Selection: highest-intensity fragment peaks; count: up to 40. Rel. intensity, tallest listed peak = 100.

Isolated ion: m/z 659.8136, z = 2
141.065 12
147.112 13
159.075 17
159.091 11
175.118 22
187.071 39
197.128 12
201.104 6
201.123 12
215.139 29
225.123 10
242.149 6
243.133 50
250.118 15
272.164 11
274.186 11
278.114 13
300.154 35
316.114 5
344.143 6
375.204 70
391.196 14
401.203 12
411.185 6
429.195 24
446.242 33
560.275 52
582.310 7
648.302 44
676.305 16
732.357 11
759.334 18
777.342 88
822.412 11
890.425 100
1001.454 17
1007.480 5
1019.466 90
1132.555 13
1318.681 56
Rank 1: GEIEIESDAPMK - 0.99
Mods: none; Theoretical neutral mass: 1317.6122 Da; Mass error: +0.3 ppm; Bonds covered: 8 of 11; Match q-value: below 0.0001; Taxon: Homo sapiens; Measured neutral mass: 1317.613 Da
Peak identities: y1 at 147.11 | a2 at 159.08 | b2 at 187.07 | int EI-CO at 215.14 | int EI-H2O at 225.12 | int EI at 243.13 | b3 at 300.15 | y3 at 375.20 | a4 at 401.20 | b4-H2O at 411.19 | b4 at 429.20 | y4 at 446.24 | y6 at 648.30 | y7-H2O at 759.33 | y7 at 777.34 | y8 at 890.43 | y9-H2O at 1001.45 | y9 at 1019.47 | y10 at 1132.56

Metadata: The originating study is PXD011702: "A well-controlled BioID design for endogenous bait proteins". Organism(s): Homo sapiens. HCT116 cells, doxorubicin 1 µM and biotin 50 µM for 24 h, RIPA lysis, streptavidin bead enrichment of biotinylated proteins, on-bead trypsin digestion, label-free LC-MS/MS on Q Exactive (HCD). Conditions of this sample: strain: HCT116; material: cells; treatment: doxorubicin and biotin; dose: doxorubicin 1 µM; biotin 50 µM; time: 24 h; medium: McCoy's 5A with dialyzed FBS; extract: streptavidin enrichment of biotinylated proteins. Peptides were produced with trypsin as the protease. The mass spectrometer was Q Exactive. These are deconvoluted peaks, so an ion of higher charge, the precursor included, can appear at its 1+ m/z.